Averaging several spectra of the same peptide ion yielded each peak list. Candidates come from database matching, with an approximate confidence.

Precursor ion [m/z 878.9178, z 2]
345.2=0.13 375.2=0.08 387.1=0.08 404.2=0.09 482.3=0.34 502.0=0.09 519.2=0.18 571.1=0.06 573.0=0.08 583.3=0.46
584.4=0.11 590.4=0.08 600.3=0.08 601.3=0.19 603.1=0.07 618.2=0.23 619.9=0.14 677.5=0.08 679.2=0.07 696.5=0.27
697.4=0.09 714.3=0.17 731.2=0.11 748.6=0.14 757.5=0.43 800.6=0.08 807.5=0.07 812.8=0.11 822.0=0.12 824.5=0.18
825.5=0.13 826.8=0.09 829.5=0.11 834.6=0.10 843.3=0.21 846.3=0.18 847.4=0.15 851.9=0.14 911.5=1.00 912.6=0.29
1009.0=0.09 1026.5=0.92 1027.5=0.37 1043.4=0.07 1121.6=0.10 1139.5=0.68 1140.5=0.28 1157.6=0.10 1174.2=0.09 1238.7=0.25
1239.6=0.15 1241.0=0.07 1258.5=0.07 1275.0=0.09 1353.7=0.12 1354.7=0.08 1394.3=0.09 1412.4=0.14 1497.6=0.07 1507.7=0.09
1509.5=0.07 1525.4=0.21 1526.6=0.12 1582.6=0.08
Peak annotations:
345.2: y3 +LGR
482.3: y4 +H
583.3: y5 +T
696.5: y6 +L
824.5: y7 +Q
911.5: y8 +S
1026.5: y9 +D
1139.5: y10 +I
1238.7: y11 +V
619.9: y11^2+
1353.7: y12 +D
677.5: y12^2+
757.5: y13^2+ +C[Carbamidomethyl]
822.0: y14^2+ +E
404.2: b3 +NEC[Carbamidomethyl]
519.2: b4 +D
618.2: b5 +V
731.2: b6 +I
846.3: b7 +D
1582.6: b14
807.5: y7-NH3
1121.6: y10-H2O
387.1: b3-NH3
600.3: b5-H2O
601.3: b5-NH3
714.3: b6-NH3
1043.4: b9-H2O
1258.5: b11-NH3
1507.7: b13-H2O
590.4: a5
1497.6: a13
584.4: y5 13C
697.4: y6 13C
912.6: y8 13C
1027.5: y9 13C
1140.5: y10 13C
1239.6: y11 13C
1354.7: y12 13C
What it could be:
1. NEC[Carbamidomethyl]DVIDSQLTHLGR (0.99)
Mods: carbamidomethylation on C3
Theoretical neutral mass: 1755.8210 Da
Share of listed intensity explained: 75%
Bonds covered: 13 of 14
Residues the ladder does not order: L13-G14

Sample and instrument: This one is from Schizosaccharomyces pombe. Fragmentation mode: CID. Expect fragment mass errors of up to 0.5 m/z.